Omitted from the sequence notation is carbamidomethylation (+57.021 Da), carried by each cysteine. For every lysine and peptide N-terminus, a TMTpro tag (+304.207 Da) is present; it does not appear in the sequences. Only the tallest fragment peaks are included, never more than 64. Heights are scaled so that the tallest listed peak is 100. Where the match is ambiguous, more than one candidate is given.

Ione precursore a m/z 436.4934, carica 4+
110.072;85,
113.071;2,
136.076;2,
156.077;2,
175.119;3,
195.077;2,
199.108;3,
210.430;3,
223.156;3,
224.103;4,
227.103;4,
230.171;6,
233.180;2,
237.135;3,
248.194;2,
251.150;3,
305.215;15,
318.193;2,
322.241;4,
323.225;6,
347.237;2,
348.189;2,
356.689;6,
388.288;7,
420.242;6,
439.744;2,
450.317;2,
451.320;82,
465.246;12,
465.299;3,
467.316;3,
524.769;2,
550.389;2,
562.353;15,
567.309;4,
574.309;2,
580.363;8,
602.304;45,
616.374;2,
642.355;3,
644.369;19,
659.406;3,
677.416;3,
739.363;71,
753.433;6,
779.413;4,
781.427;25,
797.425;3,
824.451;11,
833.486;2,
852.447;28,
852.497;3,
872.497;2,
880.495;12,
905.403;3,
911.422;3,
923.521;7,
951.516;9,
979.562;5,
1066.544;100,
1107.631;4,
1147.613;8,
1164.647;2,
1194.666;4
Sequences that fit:
* CHHLVDPEK (99%)
Mods: only the fixed ones
Precursor mass error: +0.8 ppm
Cleavages seen: 8 of 8
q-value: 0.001
Protein match: von Willebrand factor (LOC103056886, A0A9F2R1E8)
Residues: 233-241
Species: Python bivittatus
Measured neutral mass: 1741.944 Da
Fragment assignments:
110.072;85 "immonium H",
113.071;2 "?",
136.076;2 "?",
156.077;2 "?",
175.119;3 "?",
195.077;2 "?",
199.108;3 "internal PE-CO",
210.430;3 "?",
223.156;3 "internal HL-CO",
224.103;4 "?",
227.103;4 "internal PE",
230.171;6 "?",
233.180;2 "?",
237.135;3 "?",
248.194;2 "?",
251.150;3 "internal HL",
305.215;15 "tag ion",
318.193;2 "?",
322.241;4 "?",
323.225;6 "?",
347.237;2 "?",
348.189;2 "?",
356.689;6 "?",
388.288;7 "?",
420.242;6 "?",
439.744;2 "?",
450.317;2 "?",
451.320;82 "y1+",
465.246;12 "b1+",
465.299;3 "?",
467.316;3 "?",
524.769;2 "b6-H2O++",
550.389;2 "?",
562.353;15 "y2-H2O+",
567.309;4 "?",
574.309;2 "a2+",
580.363;8 "y2+",
602.304;45 "b2+",
616.374;2 "?",
642.355;3 "?",
644.369;19 "?",
659.406;3 "y3-H2O+",
677.416;3 "y3+",
739.363;71 "b3+",
753.433;6 "?",
779.413;4 "?",
781.427;25 "?",
797.425;3 "?",
824.451;11 "a4+",
833.486;2 "?",
852.447;28 "b4+",
852.497;3 "?",
872.497;2 "?",
880.495;12 "?",
905.403;3 "?",
911.422;3 "?",
923.521;7 "a5+",
951.516;9 "b5+",
979.562;5 "?",
1066.544;100 "b6+",
1107.631;4 "?",
1147.613;8 "?",
1164.647;2 "?",
1194.666;4 "?"

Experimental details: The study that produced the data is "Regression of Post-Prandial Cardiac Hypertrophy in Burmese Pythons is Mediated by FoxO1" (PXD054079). The sample analysed here came from Python bivittatus. Sample details: material: heart ventricle tissue; mixed: pooled feeding timepoints (TMT multiplex). The peptides come from proteins digested with trypsin. What were the spectra measured on? Q Exactive HF-X. These are deconvoluted peaks, so an ion of higher charge, the precursor included, can appear at its 1+ m/z.